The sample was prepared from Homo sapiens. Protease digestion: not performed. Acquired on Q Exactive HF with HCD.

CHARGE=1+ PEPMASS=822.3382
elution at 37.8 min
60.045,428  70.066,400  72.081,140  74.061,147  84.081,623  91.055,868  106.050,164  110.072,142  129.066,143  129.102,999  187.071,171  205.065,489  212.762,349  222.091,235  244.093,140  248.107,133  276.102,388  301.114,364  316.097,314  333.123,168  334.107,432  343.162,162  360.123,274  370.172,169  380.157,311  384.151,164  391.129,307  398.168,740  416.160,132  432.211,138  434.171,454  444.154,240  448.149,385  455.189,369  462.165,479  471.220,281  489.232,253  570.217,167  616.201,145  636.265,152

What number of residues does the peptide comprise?
Its length is 9 residues.

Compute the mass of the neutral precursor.
821.331 Da, calculated as (m/z − 1.00728) × 1.

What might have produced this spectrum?
GEM(ox)GAGDGL, probability 0.99

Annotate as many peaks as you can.
187.071 = b2 | 244.093 = internal AGD | 276.102 = internal M(ox)GA | 301.114 = internal GAGD | 333.123 = internal M(ox)GAG | 334.107 = b3 | 343.162 = y4-H2O | 391.129 = b4 | 398.168 = b5-CH4SO | 432.211 = y5 | 434.171 = a5 | 444.154 = b5-H2O | 455.189 = b6-CH4SO | 462.165 = b5 | 471.220 = y6-H2O | 489.232 = y6 | 570.217 = b7-CH4SO | 616.201 = b7-H2O | 636.265 = y7

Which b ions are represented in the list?
b2, b3, b4 and b5.

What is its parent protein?
CDC42 small effector protein 1 (CDC42SE1, Q9NRR8), residues 45 to 53.